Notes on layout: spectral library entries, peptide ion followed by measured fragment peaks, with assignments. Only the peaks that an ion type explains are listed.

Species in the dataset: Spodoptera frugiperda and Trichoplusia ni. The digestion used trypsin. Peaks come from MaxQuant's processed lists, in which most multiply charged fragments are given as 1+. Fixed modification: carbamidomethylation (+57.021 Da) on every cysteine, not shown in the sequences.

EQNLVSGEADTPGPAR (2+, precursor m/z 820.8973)
175.119/12 [y1]
185.165/9 [int(LV-CO)]
199.071/3 [int(DT-H2O)]
200.139/8 [int(NL-CO)]
213.159/4 [int(LV)]
217.082/5 [int(DT)]
228.134/8 [int(NL)]
240.098/24 [b2-H2O]
241.080/4 [b2-NH3]
243.108/3 [int(QN)]
258.108/20 [b2]
327.202/5 [int(NLV)]
354.140/72 [b3-H2O]
372.151/21 [b3]
400.230/3 [y4]
457.240/6 [a4]
467.224/18 [b4-H2O]
480.256/10 [y5-NH3]
485.236/11 [b4]
497.283/27 [y5]
598.330/54 [y6]
713.356/7 [y7]
784.394/14 [y8]
913.439/5 [y9]
970.458/29 [y10]
1039.478/7 [y11-H2O]
1057.490/100 [y11]
1156.559/48 [y12]
1269.645/8 [y13]
1366.670/3 [y14-NH3]
1383.685/11 [y14]
Certainty: high

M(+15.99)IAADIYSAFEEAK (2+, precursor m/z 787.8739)
120.081/41 [imm. F]
129.102/8 [y1-H2O]
130.086/4 [y1-NH3]
136.076/12 [imm. Y]
147.113/7 [y1]
197.128/10 [b2-CH4SO]
201.123/5 [y2-NH3]
218.150/11 [y2]
229.118/3 [int(DI)]
233.132/100 [a2]
258.109/6 [int(AAD)]
261.127/41 [b2]
268.166/17 [b3-CH4SO]
277.118/7 [int(FE)]
300.156/4 [int(ADI)]
329.183/9 [y3-H2O]
332.164/46 [b3]
339.202/3 [b4-CH4SO]
347.193/7 [y3]
371.192/4 [int(IAAD)]
403.201/3 [b4]
406.161/5 [int(FEE)]
458.225/4 [y4-H2O]
476.235/8 [y4]
518.226/8 [b5]
623.304/14 [y5]
694.340/9 [y6]
781.372/16 [y7]
944.435/21 [y8]
1057.519/8 [y9]
1172.547/10 [y10]
1243.583/14 [y11]
1314.621/16 [y12]
Certainty: high